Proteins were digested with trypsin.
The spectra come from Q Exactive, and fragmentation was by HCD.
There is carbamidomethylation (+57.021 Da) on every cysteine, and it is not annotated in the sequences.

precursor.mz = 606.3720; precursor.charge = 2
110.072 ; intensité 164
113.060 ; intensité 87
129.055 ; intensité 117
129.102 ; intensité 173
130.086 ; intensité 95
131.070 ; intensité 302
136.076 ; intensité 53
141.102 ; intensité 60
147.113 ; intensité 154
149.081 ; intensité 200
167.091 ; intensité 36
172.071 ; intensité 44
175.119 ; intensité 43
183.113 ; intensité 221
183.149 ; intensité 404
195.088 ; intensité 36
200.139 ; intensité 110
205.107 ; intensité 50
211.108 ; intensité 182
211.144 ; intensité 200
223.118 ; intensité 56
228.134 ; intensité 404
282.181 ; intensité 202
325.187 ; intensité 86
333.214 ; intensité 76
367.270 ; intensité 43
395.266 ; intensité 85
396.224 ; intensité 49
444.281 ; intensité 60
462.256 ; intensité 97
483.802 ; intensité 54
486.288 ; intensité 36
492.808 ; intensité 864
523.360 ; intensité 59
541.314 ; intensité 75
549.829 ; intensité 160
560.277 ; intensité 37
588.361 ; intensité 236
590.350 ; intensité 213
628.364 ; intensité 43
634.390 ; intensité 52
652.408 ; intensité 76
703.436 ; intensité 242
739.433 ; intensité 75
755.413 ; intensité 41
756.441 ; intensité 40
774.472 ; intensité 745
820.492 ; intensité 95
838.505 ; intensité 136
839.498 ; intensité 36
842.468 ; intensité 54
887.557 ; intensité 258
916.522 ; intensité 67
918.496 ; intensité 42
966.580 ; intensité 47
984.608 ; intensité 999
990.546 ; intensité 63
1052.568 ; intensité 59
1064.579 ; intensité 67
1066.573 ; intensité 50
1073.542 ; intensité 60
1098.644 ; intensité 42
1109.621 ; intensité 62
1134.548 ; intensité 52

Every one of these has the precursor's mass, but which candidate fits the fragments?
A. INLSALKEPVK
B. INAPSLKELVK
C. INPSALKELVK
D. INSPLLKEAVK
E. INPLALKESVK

E, namely INPLALKESVK. The counts of b and y ions that match are 7 for A, 8 for B, 10 for C, 7 for D and 14 for E.

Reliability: confident, 99%
Peaks accounted for: 147.11 (y1 +K), 333.21 (y3 +SV), 462.26 (y4 +E), 590.35 (y5 +K), 703.44 (y6 +L), 774.47 (y7 +A), 887.56 (y8 +L), 444.28 (y8^2), 984.61 (y9 +P), 492.81 (y9^2), 1098.64 (y10 +N), 549.83 (y10^2), 228.13 (b2 +IN), 325.19 (b3 +P), 129.10 (y1-H2O), 130.09 (y1-NH3), 483.80 (y9-H2O^2), 541.31 (y10-NH3^2), 211.11 (b2-NH3), 200.14 (a2), 183.15 (internal PL-CO), 211.14 (internal PL), 282.18 (internal PLA), 395.27 (internal PLAL), 396.22 (internal NPLA), 523.36 (internal PLALK)